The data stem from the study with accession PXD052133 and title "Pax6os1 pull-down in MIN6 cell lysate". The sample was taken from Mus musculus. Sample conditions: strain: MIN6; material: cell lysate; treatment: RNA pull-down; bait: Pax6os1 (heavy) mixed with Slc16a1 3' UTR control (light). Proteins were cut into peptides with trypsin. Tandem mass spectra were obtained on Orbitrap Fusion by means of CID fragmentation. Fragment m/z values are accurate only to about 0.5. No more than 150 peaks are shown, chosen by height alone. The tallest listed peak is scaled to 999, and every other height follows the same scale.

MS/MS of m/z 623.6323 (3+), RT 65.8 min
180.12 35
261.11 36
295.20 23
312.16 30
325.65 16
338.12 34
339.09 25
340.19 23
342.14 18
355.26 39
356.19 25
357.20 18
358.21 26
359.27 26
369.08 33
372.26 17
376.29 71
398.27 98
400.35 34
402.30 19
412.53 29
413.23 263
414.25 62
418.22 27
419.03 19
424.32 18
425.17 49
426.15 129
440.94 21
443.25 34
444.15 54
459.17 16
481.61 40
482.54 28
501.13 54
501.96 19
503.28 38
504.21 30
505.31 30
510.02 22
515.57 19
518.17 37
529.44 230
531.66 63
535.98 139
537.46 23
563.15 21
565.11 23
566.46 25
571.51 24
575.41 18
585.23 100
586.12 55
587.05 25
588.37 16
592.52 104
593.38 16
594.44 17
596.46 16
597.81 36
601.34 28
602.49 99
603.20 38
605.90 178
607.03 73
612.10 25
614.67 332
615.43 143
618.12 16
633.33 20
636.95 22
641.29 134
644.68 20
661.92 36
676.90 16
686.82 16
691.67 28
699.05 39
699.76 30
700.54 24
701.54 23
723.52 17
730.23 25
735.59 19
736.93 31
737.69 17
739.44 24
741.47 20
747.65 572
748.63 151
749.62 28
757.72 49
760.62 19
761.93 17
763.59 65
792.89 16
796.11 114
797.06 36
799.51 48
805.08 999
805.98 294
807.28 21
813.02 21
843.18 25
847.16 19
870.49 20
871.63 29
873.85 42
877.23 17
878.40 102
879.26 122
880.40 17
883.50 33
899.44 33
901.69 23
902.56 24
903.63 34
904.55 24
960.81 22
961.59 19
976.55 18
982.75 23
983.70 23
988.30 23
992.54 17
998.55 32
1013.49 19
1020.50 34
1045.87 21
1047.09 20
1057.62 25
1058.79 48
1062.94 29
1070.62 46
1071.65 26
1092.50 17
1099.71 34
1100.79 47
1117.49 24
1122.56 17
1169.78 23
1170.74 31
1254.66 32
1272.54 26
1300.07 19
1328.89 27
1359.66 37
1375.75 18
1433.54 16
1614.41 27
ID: IM(ox)DPNIVGNEHYDVAR(+10)
How sure: 99%
Mods: oxidation on M2 and a heavy SILAC label on R16 | Formula: C73[13C]6H123N19[15N]4O27S | Mass error: -0.6 ppm | Bond coverage: 9 of 15 | Measured neutral mass: 1867.875 Da | Residues the ladder does not order: N5-I6, G8-N9, E10-H11, Y12-D13, V14-R16
Assigned peaks:
261.11: b2
355.26: y3
376.29: b3
535.98: y9²⁺
585.23: y10²⁺
633.33: y5
699.05: y12²⁺
747.65: y13²⁺
796.11: y14-H2O²⁺
799.51: b7
805.08: y14²⁺
878.40: y15²⁺
899.44: y7
1070.62: y9
1071.65: y9 M+1